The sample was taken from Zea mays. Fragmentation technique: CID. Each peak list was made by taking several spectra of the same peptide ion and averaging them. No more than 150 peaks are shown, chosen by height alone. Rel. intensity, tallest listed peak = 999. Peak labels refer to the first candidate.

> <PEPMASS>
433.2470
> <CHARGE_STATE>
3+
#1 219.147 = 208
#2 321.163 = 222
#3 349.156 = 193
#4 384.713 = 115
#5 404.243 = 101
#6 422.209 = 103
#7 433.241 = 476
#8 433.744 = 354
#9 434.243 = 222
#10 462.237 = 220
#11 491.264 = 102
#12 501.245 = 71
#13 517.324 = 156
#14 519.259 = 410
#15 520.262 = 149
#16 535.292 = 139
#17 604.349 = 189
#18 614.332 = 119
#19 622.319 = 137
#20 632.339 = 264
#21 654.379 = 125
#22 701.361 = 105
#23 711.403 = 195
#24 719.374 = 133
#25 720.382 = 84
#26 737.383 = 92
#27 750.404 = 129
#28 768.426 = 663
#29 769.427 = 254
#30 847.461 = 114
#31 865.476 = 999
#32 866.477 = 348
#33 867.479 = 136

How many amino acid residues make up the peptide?
A total of 13 residues.

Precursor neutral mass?
Neutral mass = 3 × (m/z − 1.00728) = 1296.719 Da.

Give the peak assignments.
* 865.476 = y9
* 768.426 = y8
* 433.241 = prec+++
* 519.259 = internal PGGHLG
* 866.477 = y9 isotope
* 769.427 = y8 isotope
* 462.237 = internal PGGHL
* 219.147 = a2
* 711.403 = y7
* 349.156 = internal PGGH
* 517.324 = y5
* 520.262 = internal PGGHLG isotope
* 867.479 = y9 2nd isotope
* 750.404 = y8-H2O
* 654.379 = y6
* 384.713 = y8++
* 847.461 = y9-H2O
* 404.243 = y4

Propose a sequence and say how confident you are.
FVSVPGGHLGISK (99%)

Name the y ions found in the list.
y4, y5, y6, y7, y8 and y9.

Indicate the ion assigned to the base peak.
It is y9 at m/z 865.476: the last 9 residues (PGGHLGISK), charge 1+.

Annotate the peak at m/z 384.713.
For m/z 384.713, the assignment is y8++: the last 8 residues (GGHLGISK), charge 2+.